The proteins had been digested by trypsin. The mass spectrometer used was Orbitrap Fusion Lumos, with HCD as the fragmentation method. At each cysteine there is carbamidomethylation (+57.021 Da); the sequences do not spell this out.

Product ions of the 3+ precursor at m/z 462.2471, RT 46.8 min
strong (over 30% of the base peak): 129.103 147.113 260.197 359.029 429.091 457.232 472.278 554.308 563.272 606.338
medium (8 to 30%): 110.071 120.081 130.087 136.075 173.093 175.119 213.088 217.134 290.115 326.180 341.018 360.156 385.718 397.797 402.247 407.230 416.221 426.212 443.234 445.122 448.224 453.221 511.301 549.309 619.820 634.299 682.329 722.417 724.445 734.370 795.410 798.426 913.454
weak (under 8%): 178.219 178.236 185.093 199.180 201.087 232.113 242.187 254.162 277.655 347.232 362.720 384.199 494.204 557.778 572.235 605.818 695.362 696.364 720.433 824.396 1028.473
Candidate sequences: {"PRGDKPFDPDLK": "99%"}
Modified residues: none
Elemental formula: C62H97N17O19
Monoisotopic mass: 1383.7147 Da
Mass error: +3.5 ppm
Backbone bonds with an ion: 8 of 11
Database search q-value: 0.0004
Neutral mass: 1383.719 Da
Specificity: one end was not made by the enzyme
Peak annotations: 147.113 -> y1, 260.197 -> y2, 472.278 -> y4, 734.370 -> y6, 416.221 -> y7++, 254.162 -> b2, 426.212 -> b4, 554.308 -> b5, 277.655 -> b5++, 326.180 -> b6++, 798.426 -> b7, 913.454 -> b8, 457.232 -> b8++, 563.272 -> b10++, 619.820 -> b11++, 129.103 -> y1-H2O, 130.087 -> y1-NH3, 242.187 -> y2-H2O, 557.778 -> y10-NH3++, 448.224 -> b8-H2O++, 185.093 -> int. DP-CO, 213.088 -> int. DP, 360.156 -> int. PFD, 572.235 -> int. PFDPD, 120.081 -> F immonium